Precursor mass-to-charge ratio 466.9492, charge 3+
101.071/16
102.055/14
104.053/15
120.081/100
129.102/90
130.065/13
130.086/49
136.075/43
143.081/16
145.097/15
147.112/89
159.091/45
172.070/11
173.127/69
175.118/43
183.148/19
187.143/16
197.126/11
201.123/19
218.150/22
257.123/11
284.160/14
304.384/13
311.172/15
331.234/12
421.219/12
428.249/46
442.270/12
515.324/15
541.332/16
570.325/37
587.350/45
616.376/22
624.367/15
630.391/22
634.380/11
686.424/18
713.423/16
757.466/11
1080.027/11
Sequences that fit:
  KAEVLTAVQQLAK, 99%
Modified residues: none; Elemental formula: C62H111N17O19; Backbone bonds with an ion: 8 of 12; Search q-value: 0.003; Protein match: Uncharacterized protein (PCOR1329_LOCUS19173, A0ABN9REP5); Precursor neutral mass: 1397.826 Da; Residues the ladder does not order: K1-V4
Fragment assignments:
y1-H2O: 129.102
y1: 147.112
y1-NH3: 130.086
b4: 428.249
y5: 587.350
y5-NH3: 570.325
y2: 218.150
y2-NH3: 201.123
y6: 686.424
imm. Q: 101.071
b5: 541.332
b7: 713.423
b6-H2O: 624.367
b3-H2O: 311.172
imm. E: 102.055
y4-NH3: 442.270
y3: 331.234
y7: 757.466

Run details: Organism(s): Prorocentrum donghaiense. Sample details: material: cells (field phytoplankton); setting: coastal sea, dinoflagellate bloom area; extract: tryptic peptides, high-pH reversed-phase fraction. The proteins were cleaved with trypsin. The fragmentation method was HCD, and the measurements were made on Q Exactive HF.